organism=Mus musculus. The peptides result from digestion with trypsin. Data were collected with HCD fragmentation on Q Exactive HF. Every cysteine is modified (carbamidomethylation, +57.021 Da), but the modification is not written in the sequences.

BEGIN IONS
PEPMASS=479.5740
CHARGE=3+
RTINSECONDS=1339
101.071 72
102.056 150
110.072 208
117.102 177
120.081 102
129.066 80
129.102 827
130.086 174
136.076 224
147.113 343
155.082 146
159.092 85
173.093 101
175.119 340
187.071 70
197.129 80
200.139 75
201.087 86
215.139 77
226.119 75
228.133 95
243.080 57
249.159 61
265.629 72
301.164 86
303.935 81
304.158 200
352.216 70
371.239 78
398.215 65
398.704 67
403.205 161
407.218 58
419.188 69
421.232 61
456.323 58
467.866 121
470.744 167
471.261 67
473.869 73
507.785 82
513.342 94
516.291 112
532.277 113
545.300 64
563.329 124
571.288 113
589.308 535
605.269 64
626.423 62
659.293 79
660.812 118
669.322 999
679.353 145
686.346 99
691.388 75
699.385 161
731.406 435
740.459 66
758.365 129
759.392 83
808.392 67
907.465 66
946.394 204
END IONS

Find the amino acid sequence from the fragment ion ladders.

With m/z 479.5740 and charge 3+, the precursor has a neutral mass of 1435.700 Da.

The y series is read from the C-terminus and starts from water plus a proton (19.018):
y1 175.119: +156.101 = R
y3 403.205: +228.086 = a mass that would fit M + P, or N + N
y4 516.291: +113.086 = L/I
y5 679.353: +163.062 = Y
y6 808.392: +129.039 = E
y7 907.465: +99.073 = V
Going from the last y ion to the whole peptide (MH+): 529.24 = a stretch that the mass alone does not identify

Together the steps give [529.24 Da]VEYL[228.086 Da]R, with each open stretch written as its mass. L = Leu or Ile.

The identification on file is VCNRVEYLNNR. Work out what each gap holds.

Gap 529.24 -> VC[Carbamidomethyl]NR (529.243)
Gap 228.086 -> NN (228.086)
Its calculated mass is 1435.699 Da, and the precursor gives 1435.700.

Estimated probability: 99%
Ions assigned: imm(E) = 102.056, imm(Y) = 136.076, y1 = 175.119, b4^2+ = 265.629, y3 = 403.205, y4 = 516.291, y9^2+ = 589.308, y10-17^2+ = 660.812, y10^2+ = 669.322, y5 = 679.353, b6 = 758.365, y6 = 808.392, y7 = 907.465